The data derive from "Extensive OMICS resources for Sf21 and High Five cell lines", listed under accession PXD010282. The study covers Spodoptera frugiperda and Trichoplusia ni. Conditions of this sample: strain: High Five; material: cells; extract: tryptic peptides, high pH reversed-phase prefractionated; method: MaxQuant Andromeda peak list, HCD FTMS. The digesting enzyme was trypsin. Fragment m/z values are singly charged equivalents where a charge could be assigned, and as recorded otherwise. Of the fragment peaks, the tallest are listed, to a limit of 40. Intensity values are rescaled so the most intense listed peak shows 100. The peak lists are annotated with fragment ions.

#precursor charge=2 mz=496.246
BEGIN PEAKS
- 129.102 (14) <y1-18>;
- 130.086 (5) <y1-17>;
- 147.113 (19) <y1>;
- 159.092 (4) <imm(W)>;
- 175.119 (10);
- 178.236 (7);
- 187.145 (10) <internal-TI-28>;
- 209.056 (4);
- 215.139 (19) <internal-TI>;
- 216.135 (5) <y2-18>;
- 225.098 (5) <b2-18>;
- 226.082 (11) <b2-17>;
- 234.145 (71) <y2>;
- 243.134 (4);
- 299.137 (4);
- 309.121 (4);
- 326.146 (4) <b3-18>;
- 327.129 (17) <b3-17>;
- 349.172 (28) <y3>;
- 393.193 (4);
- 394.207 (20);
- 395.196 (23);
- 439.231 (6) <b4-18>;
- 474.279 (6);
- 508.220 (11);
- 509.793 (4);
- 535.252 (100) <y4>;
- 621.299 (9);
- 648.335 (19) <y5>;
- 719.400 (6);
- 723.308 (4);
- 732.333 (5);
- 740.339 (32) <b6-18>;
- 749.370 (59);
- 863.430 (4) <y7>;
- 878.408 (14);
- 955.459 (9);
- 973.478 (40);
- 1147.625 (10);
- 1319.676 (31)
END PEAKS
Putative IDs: {"QNTIWDSK": "99%"}
Formula: C43H66N12O15
Calculated monoisotopic mass: 990.4771 Da
Bonds covered: 6 of 7
Neutral mass: 990.477 Da